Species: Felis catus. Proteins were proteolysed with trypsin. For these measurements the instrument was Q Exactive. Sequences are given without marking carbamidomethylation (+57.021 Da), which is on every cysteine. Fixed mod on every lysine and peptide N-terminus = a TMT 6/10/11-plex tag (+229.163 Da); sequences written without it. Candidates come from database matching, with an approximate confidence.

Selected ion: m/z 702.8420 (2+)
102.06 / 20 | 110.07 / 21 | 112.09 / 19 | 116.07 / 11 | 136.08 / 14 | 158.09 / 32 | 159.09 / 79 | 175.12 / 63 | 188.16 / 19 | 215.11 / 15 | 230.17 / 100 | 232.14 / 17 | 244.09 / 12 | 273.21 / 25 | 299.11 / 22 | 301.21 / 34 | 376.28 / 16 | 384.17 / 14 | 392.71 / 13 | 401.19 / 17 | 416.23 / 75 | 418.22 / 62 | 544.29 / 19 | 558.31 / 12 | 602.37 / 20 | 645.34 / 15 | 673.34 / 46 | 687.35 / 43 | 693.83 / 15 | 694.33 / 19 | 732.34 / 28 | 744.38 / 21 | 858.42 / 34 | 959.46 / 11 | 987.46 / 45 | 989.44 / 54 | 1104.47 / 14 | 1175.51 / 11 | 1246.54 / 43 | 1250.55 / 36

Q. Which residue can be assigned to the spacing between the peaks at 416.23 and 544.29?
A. Gap of 128.06 observed, consistent with residue mass 128.06 for glutamine (Q).

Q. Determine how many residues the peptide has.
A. It has 10 residues.

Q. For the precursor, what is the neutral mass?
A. 1403.669 Da, where the mass equals 2 times (m/z − 1.00728).

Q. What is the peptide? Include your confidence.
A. ADQEANEWGR, probability 99%

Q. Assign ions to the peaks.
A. 102.06 imm E, 112.09 imm R-NH3, 158.09 y1-NH3, 159.09 imm W, 175.12 y1, 215.11 y2-NH3, 230.17 cleaved tag, 232.14 y2, 244.09 int DQ, 273.21 a1, 301.21 b1, 401.19 y3-NH3, 416.23 b2, 418.22 y3, 544.29 b3, 645.34 a4, 673.34 b4, 693.83 precursor-H2O 2+, 694.33 precursor-NH3 2+, 732.34 y6, 744.38 b5, 858.42 b6, 959.46 a7, 987.46 b7, 989.44 y8, 1104.47 y9

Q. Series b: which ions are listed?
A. b1, b2, b3, b4, b5, b6 and b7.

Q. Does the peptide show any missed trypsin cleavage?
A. None.